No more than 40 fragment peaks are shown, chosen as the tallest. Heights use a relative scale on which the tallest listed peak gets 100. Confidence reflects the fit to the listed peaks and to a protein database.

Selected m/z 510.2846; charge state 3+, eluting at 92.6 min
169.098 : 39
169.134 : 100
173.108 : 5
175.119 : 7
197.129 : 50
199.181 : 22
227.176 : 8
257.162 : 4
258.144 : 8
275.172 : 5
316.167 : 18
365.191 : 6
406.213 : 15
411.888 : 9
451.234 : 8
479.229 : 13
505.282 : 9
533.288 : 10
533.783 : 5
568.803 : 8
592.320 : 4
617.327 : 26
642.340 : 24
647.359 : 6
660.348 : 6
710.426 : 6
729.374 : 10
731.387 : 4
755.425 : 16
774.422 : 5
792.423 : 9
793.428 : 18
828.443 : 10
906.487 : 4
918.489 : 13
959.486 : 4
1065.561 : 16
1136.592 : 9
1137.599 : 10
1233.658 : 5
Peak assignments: y(2) = 275.172, y(3) = 406.213, y(4) = 505.282, y(5) = 642.340, y(6) = 755.425, y(7) = 918.489, y(8) = 1065.561, y(8)(2+) = 533.288, y(9) = 1136.592, y(9)(2+) = 568.803, y(10) = 1233.658, y(10)(2+) = 617.327, y(10)(3+) = 411.888, b(2) = 197.129, b(7) = 774.422, y(2)-18 = 257.162, y(2)-17 = 258.144, y(7)-17(2+) = 451.234, a(2) = 169.134, internal PA = 169.098, internal PAF = 316.167, internal PAFY = 479.229, internal PAFYIH = 729.374, y(9) isotope = 1137.599
Matches:
1) VPVPAFYIHVMQK [99%]
Backbone bonds with an ion: 10 of 12 | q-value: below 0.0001 | Neutral mass: 1527.832 Da

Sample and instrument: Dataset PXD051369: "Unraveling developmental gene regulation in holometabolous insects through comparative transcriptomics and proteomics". The sample originates from Bombyx mori. Conditions of this sample: material: whole animal; time: pupa, day 3 post-pupation; stage: pupa. Enzymatic digestion was performed using trypsin. For these measurements the instrument was Orbitrap Exploris 480 and fragmentation was done by HCD.